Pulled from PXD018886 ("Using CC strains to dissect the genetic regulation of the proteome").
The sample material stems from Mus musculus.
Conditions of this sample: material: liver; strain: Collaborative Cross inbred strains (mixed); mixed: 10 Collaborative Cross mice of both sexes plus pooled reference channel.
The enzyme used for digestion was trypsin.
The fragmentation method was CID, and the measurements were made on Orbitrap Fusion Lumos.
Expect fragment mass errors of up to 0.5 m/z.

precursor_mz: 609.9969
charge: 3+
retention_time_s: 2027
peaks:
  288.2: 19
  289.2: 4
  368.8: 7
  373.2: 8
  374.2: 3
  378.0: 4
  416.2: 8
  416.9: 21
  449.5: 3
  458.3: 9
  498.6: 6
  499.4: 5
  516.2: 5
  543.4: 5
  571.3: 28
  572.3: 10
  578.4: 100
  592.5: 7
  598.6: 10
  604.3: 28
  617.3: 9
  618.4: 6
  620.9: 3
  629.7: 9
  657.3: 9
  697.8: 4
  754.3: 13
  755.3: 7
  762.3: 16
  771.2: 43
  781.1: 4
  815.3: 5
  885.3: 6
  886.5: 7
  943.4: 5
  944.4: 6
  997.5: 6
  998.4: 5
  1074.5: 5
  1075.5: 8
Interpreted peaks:
y2	288.2
y6^2	378.0
y3	416.9
b2	458.3
y4	516.2
a3	543.4
b3	571.3
b3 iso1	572.3
prec-18^3	604.3
y5	617.3
y10^2	629.7
b9^2	657.3
y6	754.3
y6 iso1	755.3
b11-17^2 or b11-18^2	762.3
b11^2	771.2
b5	815.3
y7	885.3
b6	943.4
b7	1074.5
Top hit: [TMT6plex]-NNIPFQMHTVELR - confident, 99%
Modified residues: a TMT 6/10/11-plex tag on the N-terminus; Molecular formula: C78[13C]4H131N22[15N]O22S; Theoretical neutral mass: 1826.9664 Da; Mass error: +1.3 ppm